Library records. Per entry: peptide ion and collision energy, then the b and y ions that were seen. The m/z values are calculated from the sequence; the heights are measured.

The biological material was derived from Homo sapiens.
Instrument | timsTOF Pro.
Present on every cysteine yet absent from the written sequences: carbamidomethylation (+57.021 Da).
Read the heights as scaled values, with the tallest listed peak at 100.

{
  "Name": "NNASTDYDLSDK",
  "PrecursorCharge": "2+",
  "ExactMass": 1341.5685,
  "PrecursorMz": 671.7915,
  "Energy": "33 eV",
  "peak_list": [[229.093,49,"b2"],[300.130,46,"b3"],[349.172,35,"y3"],[462.256,35,"y4"],[577.283,47,"y5"],[740.346,40,"y6"],[855.373,66,"y7"],[956.421,100,"y8"],[1043.453,46,"y9"],[1114.490,49,"y10"],[1228.533,41,"y11"]]
}

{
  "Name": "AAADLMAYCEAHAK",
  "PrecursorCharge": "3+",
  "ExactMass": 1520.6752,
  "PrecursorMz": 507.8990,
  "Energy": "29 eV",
  "peak_list": [[329.146,51,"b4"],[355.209,100,"y3"],[426.246,24,"y4"],[442.230,36,"b5"],[540.734,70,"y9++"],[555.289,32,"y5"],[597.276,45,"y10++"],[715.319,83,"y6"],[878.383,27,"y7"],[949.420,44,"y8"],[1080.460,39,"y9"]]
}

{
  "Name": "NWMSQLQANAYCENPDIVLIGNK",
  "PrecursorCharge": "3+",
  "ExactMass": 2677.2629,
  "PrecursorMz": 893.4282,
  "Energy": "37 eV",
  "peak_list": [[318.177,100,"y3"],[431.261,45,"y4"],[432.170,63,"b3"],[484.792,60,"y9++"],[519.202,55,"b4"],[541.814,70,"y10++"],[544.345,57,"y5"],[643.414,68,"y6"],[647.261,67,"b5"],[686.350,58,"y12++"],[756.498,33,"y7"],[760.345,25,"b6"],[767.882,34,"y13++"],[860.422,57,"y15++"],[871.525,38,"y8"],[888.403,51,"b7"],[959.440,57,"b8"],[959.970,71,"y17++"],[968.578,77,"y9"],[1016.512,44,"y18++"],[1073.483,39,"b9"],[1080.541,43,"y19++"],[1082.620,59,"y10"],[1124.057,57,"y20++"],[1144.520,37,"b10"],[1211.663,47,"y11"],[1371.694,54,"y12"]]
}

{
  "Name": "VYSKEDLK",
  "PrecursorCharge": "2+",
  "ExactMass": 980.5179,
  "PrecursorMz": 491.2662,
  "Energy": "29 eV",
  "peak_list": [[260.197,30,"y2"],[263.139,71,"b2"],[375.224,77,"y3"],[504.266,52,"y4"],[607.309,59,"b5"],[632.361,47,"y5"],[719.393,100,"y6"],[722.336,73,"b6"],[882.457,35,"y7"]]
}